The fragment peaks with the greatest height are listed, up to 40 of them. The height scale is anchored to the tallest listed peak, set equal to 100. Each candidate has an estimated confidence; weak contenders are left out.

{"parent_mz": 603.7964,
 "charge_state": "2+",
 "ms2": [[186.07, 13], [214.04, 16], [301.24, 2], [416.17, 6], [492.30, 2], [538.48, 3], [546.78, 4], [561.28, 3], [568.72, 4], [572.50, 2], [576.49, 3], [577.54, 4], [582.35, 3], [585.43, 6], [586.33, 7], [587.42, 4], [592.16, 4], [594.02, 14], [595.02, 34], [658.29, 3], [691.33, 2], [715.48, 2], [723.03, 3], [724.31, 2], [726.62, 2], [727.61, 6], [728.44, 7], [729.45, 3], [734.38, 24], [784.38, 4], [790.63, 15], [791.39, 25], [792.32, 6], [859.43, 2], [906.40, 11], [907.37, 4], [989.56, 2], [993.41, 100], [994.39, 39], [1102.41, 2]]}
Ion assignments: 993.41 is y9 | 994.39 is y9+i | 595.02 is precursor-H2O(2+) | 791.39 is y7 | 214.04 is b2 | 186.07 is a2 | 906.40 is y8 | 416.17 is b4 | 792.32 is y7+i | 546.78 is y10(2+) | 907.37 is y8+i | 492.30 is y4 | 301.24 is b3
Best candidate: NVSDPAMMTLK (99%)
Elemental formula: C50H87N13O17S2 | Share of listed intensity explained: 66% | Bond coverage: 5 of 10 | Precursor neutral mass: 1205.578 Da

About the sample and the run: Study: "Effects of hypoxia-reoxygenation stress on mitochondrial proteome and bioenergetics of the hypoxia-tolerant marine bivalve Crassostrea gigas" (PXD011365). Sample organism: Magallana gigas. Digest: trypsin. Expect fragment mass errors of up to 0.5 m/z.